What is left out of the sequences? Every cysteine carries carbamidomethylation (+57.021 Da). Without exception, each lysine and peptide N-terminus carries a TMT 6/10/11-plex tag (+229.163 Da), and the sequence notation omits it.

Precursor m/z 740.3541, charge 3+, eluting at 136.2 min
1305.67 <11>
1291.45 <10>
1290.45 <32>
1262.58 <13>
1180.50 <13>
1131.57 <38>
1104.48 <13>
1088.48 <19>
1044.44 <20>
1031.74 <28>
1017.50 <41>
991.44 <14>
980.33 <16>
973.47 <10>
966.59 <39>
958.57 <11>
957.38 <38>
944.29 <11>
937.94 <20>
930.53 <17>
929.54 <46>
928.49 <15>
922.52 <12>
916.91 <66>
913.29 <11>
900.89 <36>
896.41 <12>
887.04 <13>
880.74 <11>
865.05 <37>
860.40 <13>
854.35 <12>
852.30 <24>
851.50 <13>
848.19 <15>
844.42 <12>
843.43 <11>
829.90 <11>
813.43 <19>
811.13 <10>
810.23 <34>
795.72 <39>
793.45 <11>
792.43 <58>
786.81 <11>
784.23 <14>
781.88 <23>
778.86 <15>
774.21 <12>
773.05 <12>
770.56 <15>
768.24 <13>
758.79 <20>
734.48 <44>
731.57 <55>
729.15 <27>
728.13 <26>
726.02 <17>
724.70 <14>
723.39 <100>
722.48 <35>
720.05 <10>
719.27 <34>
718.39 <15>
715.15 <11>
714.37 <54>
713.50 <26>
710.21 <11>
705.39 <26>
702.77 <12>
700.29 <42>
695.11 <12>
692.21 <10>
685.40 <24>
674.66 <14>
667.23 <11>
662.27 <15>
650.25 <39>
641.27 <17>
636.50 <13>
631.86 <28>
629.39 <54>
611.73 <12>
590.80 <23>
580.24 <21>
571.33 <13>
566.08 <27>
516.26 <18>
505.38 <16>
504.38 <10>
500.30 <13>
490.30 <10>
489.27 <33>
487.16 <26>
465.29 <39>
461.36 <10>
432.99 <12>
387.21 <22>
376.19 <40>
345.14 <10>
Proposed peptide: DAAYCFMSDHYLEVLR [99%]
Formula: C96[13C]4H148N23[15N]O29S2; Theoretical neutral mass: 2218.0390 Da; Matched intensity: 40%; Cleavages seen: 13 of 15
Matched peaks: 345.14: b1 | 387.21: y3 | 465.29: y7²⁺ | 487.16: b3 | 516.26: y4 | 629.39: y5 | 631.86: y10²⁺ | 650.25: b4 | 705.39: y11²⁺ or b10-H2O²⁺ | 714.37: b10²⁺ | 734.48: prec-H2O³⁺ | 792.43: y6 | 793.45: y6 M+1 | 795.72: b11²⁺ | 810.23: b5 | 811.13: b5 M+1 | 852.30: b12²⁺ | 916.91: b13²⁺ | 929.54: y7 | 930.53: y7 M+1 | 937.94: y15²⁺ | 957.38: b6 | 958.57: b6 M+1 | 966.59: b14²⁺ | 1044.44: y8 | 1088.48: b7 | 1131.57: y9 | 1262.58: y10 | 1290.45: b9 | 1291.45: b9 M+1

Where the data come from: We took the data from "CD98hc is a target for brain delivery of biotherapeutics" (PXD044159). Sample organism: Homo sapiens. The peptides result from digestion with trypsin. Fragmentation was carried out by CID, with Orbitrap Fusion as the instrument. Fragment masses are of low resolution, good to about 0.5 m/z.